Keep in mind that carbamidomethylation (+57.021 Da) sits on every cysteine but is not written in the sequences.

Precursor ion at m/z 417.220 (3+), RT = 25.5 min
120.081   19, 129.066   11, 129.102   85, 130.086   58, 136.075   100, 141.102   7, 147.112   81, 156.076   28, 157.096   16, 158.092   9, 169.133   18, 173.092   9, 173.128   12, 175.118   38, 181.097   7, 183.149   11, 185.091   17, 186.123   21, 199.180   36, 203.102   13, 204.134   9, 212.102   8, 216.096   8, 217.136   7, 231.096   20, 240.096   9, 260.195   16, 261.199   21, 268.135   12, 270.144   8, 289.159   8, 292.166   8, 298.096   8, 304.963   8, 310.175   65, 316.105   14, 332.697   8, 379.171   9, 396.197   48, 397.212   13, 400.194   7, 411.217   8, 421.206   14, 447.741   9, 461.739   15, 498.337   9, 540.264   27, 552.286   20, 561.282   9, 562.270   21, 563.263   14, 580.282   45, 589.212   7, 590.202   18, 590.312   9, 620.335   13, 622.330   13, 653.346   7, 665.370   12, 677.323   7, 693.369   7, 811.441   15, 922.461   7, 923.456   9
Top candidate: QQRPSLTEYK
How sure: almost certain, 99%
Modified residues: none | Theoretical neutral mass: 1248.6463 Da | Matched intensity: 55% | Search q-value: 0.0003 | Protein: IQ calmodulin-binding motif-containing protein 1 (Iqcb1, Q8BP00) | Protein positions: 409-418 | Observed mass: 1248.638 Da
Matched peaks: y1-H2O (129.102) | y1-NH3 (130.086) | imm. Y (136.075) | y1 (147.112) | PS-CO internal (157.096) | PS internal (185.091) | TE-CO internal (203.102) | TE internal (231.096) | b2-NH3 (240.096) | y2-H2O (292.166) | y2 (310.175) | b3-NH3 (396.197) | p-H2O^3+ (411.217) | y3-H2O (421.206) | b8-H2O^2+ (461.739) | y4 (540.264) | b5-NH3 (580.282) | y5 (653.346) | b6-NH3 (693.369) | b7 (811.441) | b8-NH3 (923.456)

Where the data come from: The sample is from Mus musculus. The sample: material: male germ cells; fraction: fraction 2. The enzyme used for digestion was trypsin. Acquisition details: instrument Q Exactive HF, fragmentation HCD.